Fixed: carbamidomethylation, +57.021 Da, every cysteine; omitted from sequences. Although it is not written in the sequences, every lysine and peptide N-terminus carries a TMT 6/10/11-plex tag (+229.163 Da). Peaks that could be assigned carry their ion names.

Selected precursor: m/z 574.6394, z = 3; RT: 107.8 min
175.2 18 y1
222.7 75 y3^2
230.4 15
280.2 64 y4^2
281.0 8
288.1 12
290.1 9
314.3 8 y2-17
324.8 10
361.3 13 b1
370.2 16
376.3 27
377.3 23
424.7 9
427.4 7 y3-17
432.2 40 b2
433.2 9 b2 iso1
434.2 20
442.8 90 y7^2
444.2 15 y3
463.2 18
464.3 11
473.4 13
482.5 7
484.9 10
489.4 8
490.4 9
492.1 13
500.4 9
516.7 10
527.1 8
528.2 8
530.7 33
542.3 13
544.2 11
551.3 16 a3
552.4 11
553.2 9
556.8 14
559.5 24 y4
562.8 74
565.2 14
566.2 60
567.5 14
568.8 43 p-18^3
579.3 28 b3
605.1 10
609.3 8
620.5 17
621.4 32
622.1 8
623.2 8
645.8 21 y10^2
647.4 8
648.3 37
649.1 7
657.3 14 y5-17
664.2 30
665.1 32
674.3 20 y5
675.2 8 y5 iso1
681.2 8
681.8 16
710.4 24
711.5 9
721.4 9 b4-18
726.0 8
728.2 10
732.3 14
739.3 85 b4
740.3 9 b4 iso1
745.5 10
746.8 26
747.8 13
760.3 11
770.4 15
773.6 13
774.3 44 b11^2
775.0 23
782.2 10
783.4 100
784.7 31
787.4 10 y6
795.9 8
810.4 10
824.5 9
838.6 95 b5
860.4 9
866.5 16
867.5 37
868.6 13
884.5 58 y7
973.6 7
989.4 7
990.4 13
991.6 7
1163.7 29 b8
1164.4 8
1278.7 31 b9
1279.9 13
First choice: MAFCVPLDDIRR - very high
Calculated mass: 1720.8956 Da
Error: +0.5 ppm
Matched intensity: 42%
Protein: Aspartate aminotransferase (PAPYR_10342, A0ABQ8U9X9)
Residues: 372-383
Precursor neutral mass: 1720.896 Da

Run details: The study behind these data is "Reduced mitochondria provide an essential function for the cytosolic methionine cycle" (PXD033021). The sample is from Paratrimastix pyriformis. The sample: material: cells; tmt channels: differential centrifugation subcellular fractions (LOPIT). The proteins underwent trypsin digestion. How were the spectra acquired? On Orbitrap Fusion, using CID. Fragment masses are of low resolution, good to about 0.5 m/z.